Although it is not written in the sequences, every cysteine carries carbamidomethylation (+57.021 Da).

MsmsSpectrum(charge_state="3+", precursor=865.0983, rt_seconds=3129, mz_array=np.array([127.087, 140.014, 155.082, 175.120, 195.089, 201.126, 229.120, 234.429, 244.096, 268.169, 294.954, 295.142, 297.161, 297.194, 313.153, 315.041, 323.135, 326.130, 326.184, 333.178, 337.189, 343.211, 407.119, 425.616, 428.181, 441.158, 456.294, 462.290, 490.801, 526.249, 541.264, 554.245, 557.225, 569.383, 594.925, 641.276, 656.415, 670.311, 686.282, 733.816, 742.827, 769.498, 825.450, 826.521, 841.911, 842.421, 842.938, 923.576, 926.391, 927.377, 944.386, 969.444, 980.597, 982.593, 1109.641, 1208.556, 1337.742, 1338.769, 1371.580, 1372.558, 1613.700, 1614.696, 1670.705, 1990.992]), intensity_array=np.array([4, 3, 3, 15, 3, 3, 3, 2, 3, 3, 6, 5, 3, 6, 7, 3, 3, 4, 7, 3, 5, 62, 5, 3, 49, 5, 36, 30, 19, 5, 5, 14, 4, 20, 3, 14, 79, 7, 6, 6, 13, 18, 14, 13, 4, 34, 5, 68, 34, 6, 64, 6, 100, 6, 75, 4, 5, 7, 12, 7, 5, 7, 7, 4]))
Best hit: GHMDLSSSEPSQDIEGPGLSILPAR, probability 99%
Molecular formula: C109H177N31O40S
Monoisotopic mass: 2592.2490 Da
Precursor error: +9.3 ppm
Share of listed intensity explained: 82%
Bond coverage: 18 of 24
From protein: Ciliated left-right organizer ZP-N domains-containing protein (CIROZ, Q8N9H9)
Protein positions: 639-663
Observed mass: 2592.273 Da
Residues whose order the peaks leave open: G1-H2, S7-E9, P10-Q12, P23-A24
Interpreted peaks: int. GP-CO = 127.09, int. GP = 155.08, y1 = 175.12, b2 = 195.09, int. LS = 201.13, int. DL = 229.12, int. QD = 244.10, int. PGL = 268.17, int. PSQ-H2O = 295.14, int. PSQ = 313.15, b3 = 326.13, y3-NH3 = 326.18, y3 = 343.21, int. PSQD = 428.18, b4 = 441.16, y4 = 456.29, y9^2+ = 462.29, y10^2+ = 490.80, a5 = 526.25, int. PSQDI = 541.26, b5 = 554.25, y5 = 569.38, b6 = 641.28, y6 = 656.42, int. PSQDIE = 670.31, b13^2+ = 686.28, b14-H2O^2+ = 733.82, b14^2+ = 742.83, y7 = 769.50, y16^2+ = 825.45, y8 = 826.52, y9 = 923.58, b9 = 944.39, b19^2+ = 969.44, y10 = 980.60, y11 = 1109.64, y13 = 1337.74, b15 = 1613.70, b15 13C = 1614.70, b16 = 1670.71

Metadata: Organism(s): Homo sapiens. Enzyme used for proteolysis: trypsin. Acquired with HCD fragmentation.